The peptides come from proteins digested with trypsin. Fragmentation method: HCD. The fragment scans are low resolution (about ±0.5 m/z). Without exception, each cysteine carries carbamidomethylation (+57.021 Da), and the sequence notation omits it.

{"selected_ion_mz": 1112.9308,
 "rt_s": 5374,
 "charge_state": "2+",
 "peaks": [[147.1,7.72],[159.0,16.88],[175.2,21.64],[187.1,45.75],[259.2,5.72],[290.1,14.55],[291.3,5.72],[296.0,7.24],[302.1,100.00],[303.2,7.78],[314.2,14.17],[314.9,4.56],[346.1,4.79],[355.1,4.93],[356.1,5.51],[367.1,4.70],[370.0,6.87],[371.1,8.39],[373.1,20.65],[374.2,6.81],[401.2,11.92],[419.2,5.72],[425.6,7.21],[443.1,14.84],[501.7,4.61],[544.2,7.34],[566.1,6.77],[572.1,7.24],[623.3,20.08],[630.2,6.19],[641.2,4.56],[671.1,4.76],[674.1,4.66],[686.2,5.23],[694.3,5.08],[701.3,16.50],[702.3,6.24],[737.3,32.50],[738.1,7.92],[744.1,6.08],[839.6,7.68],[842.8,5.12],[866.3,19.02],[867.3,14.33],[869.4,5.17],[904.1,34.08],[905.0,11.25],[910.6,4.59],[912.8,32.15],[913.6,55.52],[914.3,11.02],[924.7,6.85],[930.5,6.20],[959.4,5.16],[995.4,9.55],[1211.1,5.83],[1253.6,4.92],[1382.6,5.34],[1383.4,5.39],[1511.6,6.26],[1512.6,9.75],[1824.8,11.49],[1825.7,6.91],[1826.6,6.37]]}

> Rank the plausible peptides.
  GEDVPSEEEEEEENGFEDR (0.99)

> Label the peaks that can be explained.
175.2,y1
290.1,y2
419.2,y3
566.1,y4
623.3,y5
737.3,y6
866.3,y7
995.4,y8
1253.6,y10
1382.6,y11
1511.6,y12
1824.8,y15
912.8,y15++
187.1,b2
302.1,b3
401.2,b4
904.1,y15-H2O++
159.0,a2
373.1,a4
686.2,a7
1383.4,y11 isotope
1825.7,y15 isotope

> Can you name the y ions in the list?
y1, y2, y3, y4, y5, y6, y7, y8, y10, y11, y12 and y15.

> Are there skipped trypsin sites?
None present.